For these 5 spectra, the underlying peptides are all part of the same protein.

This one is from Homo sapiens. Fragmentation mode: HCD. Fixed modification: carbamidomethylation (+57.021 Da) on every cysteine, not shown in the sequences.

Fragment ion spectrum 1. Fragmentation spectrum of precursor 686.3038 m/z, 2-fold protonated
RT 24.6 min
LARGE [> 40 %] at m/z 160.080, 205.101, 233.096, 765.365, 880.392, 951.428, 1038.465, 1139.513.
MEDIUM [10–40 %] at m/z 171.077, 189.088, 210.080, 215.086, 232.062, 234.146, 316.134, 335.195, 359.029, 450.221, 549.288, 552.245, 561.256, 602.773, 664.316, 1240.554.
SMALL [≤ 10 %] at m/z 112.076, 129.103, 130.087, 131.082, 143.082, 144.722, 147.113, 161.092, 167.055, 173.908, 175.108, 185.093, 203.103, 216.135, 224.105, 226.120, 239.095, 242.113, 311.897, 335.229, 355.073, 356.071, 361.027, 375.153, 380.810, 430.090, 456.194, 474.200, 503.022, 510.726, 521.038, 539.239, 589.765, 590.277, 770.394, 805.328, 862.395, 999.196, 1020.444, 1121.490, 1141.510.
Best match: MTTSADTDVDTSK
Est. probability: 99%
Other candidates: n/a
Matched peaks: 147.113 is y1 +K, 234.146 is y2 +S, 335.195 is y3 +T, 450.221 is y4 +D, 549.288 is y5 +V, 664.316 is y6 +D, 765.365 is y7 +T, 880.392 is y8 +D, 951.428 is y9 +A, 1038.465 is y10 +S, 1139.513 is y11 +T, 1240.554 is y12 +T, 233.096 is b2 +MT, 129.103 is y1-H2O, 130.087 is y1-NH3, 216.135 is y2-H2O, 1020.444 is y10-H2O, 510.726 is y10-H2O(2+), 1121.490 is y11-H2O, 561.256 is y11-H2O(2+), 215.086 is b2-H2O, 316.134 is b3-H2O, 474.200 is b5-H2O, 205.101 is a2, 161.092 is internal TS-CO, 171.077 is internal TS-H2O, 175.108 is internal TT-CO, 185.093 is internal TT-H2O, 189.088 is internal TS, 203.103 is internal TT, 375.153 is internal TSAD

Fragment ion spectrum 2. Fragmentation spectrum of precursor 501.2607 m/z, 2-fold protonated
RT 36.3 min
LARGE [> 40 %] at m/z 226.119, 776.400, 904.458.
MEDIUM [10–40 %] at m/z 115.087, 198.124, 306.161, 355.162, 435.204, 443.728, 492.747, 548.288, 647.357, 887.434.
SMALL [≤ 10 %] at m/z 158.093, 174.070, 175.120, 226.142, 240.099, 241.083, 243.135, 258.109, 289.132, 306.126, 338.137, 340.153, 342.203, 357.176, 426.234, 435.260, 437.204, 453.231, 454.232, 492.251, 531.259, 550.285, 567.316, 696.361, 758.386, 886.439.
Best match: PQEVLEMR
Est. probability: 99%
Other candidates: n/a
Matched peaks: 175.120 is y1 +R, 306.161 is y2 +M, 435.204 is y3 +E, 548.288 is y4 +L, 647.357 is y5 +V, 776.400 is y6 +E, 904.458 is y7 +Q, 226.119 is b2 +PQ, 355.162 is b3 +E, 454.232 is b4 +V, 567.316 is b5 +L, 696.361 is b6 +E, 158.093 is y1-NH3, 289.132 is y2-NH3, 531.259 is y4-NH3, 758.386 is y6-H2O, 887.434 is y7-NH3, 443.728 is y7-H2O(2+), 338.137 is b3-NH3, 437.204 is b4-NH3, 550.285 is b5-NH3, 198.124 is a2, 426.234 is a4, 492.251 is p-H2O(2+), 492.747 is p-NH3(2+), 240.099 is internal QE-H2O, 243.135 is internal LE, 258.109 is internal QE, 342.203 is internal EVL, 357.176 is internal QEV

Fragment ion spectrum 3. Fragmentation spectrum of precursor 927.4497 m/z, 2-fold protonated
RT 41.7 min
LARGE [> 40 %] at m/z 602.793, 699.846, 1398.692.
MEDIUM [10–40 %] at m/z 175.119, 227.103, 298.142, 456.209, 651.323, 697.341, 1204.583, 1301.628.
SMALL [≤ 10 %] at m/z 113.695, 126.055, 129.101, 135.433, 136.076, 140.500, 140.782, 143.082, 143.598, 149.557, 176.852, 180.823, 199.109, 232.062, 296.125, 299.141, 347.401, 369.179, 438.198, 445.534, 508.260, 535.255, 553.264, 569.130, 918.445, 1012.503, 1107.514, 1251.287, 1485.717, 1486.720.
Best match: PEAASPPPPQGQPYFDR
Est. probability: 99%
Other candidates: n/a
Matched peaks: 175.119 is y1 +R, 697.341 is y5, 1107.514 is y9, 1204.583 is y10 +P, 602.793 is y10(2+), 1301.628 is y11 +P, 651.323 is y11(2+), 1398.692 is y12 +P, 699.846 is y12(2+), 1485.717 is y13 +S, 227.103 is b2 +PE, 298.142 is b3 +A, 369.179 is b4 +A, 456.209 is b5 +S, 553.264 is b6 +P, 438.198 is b5-H2O, 535.255 is b6-H2O, 199.109 is a2, 918.445 is p-H2O(2+), 143.082 is internal AA, 136.076 is Imm-Y

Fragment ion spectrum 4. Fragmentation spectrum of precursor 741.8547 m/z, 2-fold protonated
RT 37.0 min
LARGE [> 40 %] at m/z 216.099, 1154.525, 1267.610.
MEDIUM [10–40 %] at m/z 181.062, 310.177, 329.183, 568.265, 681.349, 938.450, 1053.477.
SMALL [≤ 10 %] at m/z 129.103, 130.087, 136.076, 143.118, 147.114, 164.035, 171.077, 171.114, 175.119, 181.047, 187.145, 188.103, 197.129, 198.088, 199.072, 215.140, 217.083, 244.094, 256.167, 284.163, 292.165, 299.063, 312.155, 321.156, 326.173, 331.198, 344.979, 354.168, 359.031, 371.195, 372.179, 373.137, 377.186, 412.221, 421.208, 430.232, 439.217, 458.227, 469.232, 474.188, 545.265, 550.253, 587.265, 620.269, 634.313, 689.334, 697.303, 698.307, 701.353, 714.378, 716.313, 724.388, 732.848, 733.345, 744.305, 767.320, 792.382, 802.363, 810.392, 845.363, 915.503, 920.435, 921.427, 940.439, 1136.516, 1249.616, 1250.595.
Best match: SQLTDQELEEYK
Est. probability: 99%
Other candidates: n/a
Matched peaks: 147.114 is y1 +K, 310.177 is y2 +Y, 439.217 is y3 +E, 568.265 is y4 +E, 681.349 is y5 +L, 810.392 is y6 +E, 938.450 is y7 +Q, 1053.477 is y8 +D, 1154.525 is y9 +T, 1267.610 is y10 +L, 634.313 is y10(2+), 216.099 is b2 +SQ, 329.183 is b3 +L, 430.232 is b4 +T, 545.265 is b5 +D, 802.363 is b7 +QE, 129.103 is y1-H2O, 130.087 is y1-NH3, 292.165 is y2-H2O, 421.208 is y3-H2O, 550.253 is y4-H2O, 792.382 is y6-H2O, 920.435 is y7-H2O, 921.427 is y7-NH3, 1136.516 is y9-H2O, 1250.595 is y10-NH3, 689.334 is y11-H2O(2+), 198.088 is b2-H2O, 199.072 is b2-NH3, 312.155 is b3-NH3, 412.221 is b4-H2O, 188.103 is a2, 732.848 is p-H2O(2+), 733.345 is p-NH3(2+), 187.145 is internal LT-CO, 197.129 is internal LT-H2O, 215.140 is internal LT, 217.083 is internal TD, 244.094 is internal DQ, 354.168 is internal ELE-H2O, 371.195 is internal QEL, 372.179 is internal ELE, 373.137 is internal DQE, 458.227 is internal QLTD, 474.188 is internal TDQE, 136.076 is Imm-Y

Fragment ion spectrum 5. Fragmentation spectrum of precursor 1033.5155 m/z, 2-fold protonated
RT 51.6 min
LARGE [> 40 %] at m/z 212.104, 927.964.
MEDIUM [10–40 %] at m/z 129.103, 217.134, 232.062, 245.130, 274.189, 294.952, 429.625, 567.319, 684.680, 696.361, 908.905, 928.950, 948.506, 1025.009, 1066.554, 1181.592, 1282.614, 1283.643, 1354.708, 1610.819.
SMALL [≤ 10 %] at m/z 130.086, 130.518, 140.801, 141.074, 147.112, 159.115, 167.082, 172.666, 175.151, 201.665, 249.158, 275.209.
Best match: PNPFSQLTDQELEEYKK
Est. probability: 99%
Other candidates: n/a
Matched peaks: 147.112 is y1 +K, 275.209 is y2 +K, 567.319 is y4 +EY, 696.361 is y5 +E, 1066.554 is y8 +QEL, 1181.592 is y9 +D, 1282.614 is y10 +T, 1610.819 is y13 +SQL, 927.964 is y15(2+) +PF, 212.104 is b2 +PN, 129.103 is y1-H2O, 130.086 is y1-NH3, 1025.009 is p-NH3(2+), 217.134 is internal PF-CO, 245.130 is internal PF

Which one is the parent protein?
Beta-adducin (ADD2, P35612).

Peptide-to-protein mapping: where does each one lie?
PEAASPPPPQGQPYFDR (7-23), PQEVLEMR (492-499), PNPFSQLTDQELEEYKK (554-570), SQLTDQELEEYK (558-569), MTTSADTDVDTSK (669-681).

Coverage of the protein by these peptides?
covered=55; length=726 residues; coverage=8%